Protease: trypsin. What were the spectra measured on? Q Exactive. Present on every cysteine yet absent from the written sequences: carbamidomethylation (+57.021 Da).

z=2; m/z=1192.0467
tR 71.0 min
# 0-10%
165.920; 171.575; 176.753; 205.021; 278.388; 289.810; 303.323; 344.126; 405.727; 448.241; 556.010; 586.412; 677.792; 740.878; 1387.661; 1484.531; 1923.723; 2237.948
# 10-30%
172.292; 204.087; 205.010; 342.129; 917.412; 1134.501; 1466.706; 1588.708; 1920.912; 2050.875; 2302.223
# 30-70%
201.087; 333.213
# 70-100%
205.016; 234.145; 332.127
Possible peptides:
* AEMMPDELPDRSEVTSFDVSK	90%
Mods: none
Explained intensity: 55%
Backbone bonds with an ion: 7 of 20
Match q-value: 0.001
Observed mass: 2382.079 Da
Order not shown by the fragments: A1-E2, P5-L8, P9-F17, S20-K21
Identified fragments: b3 = 332.13, y2 = 234.15, b2 = 201.09, y3 = 333.21, b18 = 2050.88, int. PDE = 342.13, y17 = 1920.91, y13 = 1466.71, y4 = 448.24, b12-H2O²⁺ = 677.79, int. MPD = 344.13